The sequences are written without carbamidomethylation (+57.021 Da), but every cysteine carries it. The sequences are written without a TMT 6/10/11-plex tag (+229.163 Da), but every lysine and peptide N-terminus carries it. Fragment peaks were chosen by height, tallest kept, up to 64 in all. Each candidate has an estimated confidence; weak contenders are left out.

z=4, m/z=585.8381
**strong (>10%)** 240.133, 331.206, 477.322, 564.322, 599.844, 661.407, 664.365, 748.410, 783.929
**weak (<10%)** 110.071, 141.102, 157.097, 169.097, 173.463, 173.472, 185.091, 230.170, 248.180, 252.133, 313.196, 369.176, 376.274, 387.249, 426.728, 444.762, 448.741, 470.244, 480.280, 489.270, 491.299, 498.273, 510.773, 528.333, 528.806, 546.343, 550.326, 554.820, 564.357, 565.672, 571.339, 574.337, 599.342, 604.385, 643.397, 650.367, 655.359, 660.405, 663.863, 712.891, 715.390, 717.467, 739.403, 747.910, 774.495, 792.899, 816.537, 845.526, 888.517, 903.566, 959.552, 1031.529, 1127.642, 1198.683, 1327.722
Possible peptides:
1. KADDAPAAEPAALPSTK [confident, 99%]
PTMs: only the fixed ones
Error: -3.1 ppm
Explained intensity: 84%
Backbone bonds with an ion: 14 of 16
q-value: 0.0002
Protein: thioredoxin-dependent peroxiredoxin (CTHT_0063520, G0SEF1)
Position in protein: 10-26
Interpreted peaks:
* 141.10 = AP-CO internal
* 157.10 = PS-CO internal
* 169.10 = AP internal
* 185.09 = PS internal
* 230.17 = cleaved tag
* 240.13 = APA internal
* 331.21 = y4++
* 369.18 = PAAE internal
* 376.27 = y1
* 387.25 = b3++
* 444.76 = b4++
* 477.32 = y2
* 480.28 = b5++
* 528.81 = b6++
* 546.34 = y3-H2O
* 564.32 = b7++
* 564.36 = y3
* 599.84 = b8++
* 643.40 = y4-H2O
* 655.36 = b9-H2O++
* 661.41 = y4
* 664.37 = b9++
* 712.89 = b10++
* 739.40 = b11-H2O++
* 748.41 = b11++
* 774.50 = y5
* 783.93 = b12++
* 845.53 = y6
* 888.52 = b4
* 959.55 = b5
* 1127.64 = b7
* 1198.68 = b8
* 1327.72 = b9

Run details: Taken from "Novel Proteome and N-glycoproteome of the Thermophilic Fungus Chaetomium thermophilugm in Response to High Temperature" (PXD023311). Sample source (organism): Thermochaetoides thermophila. The peptides result from digestion with trypsin. Instrument and fragmentation method: Q Exactive Plus, HCD.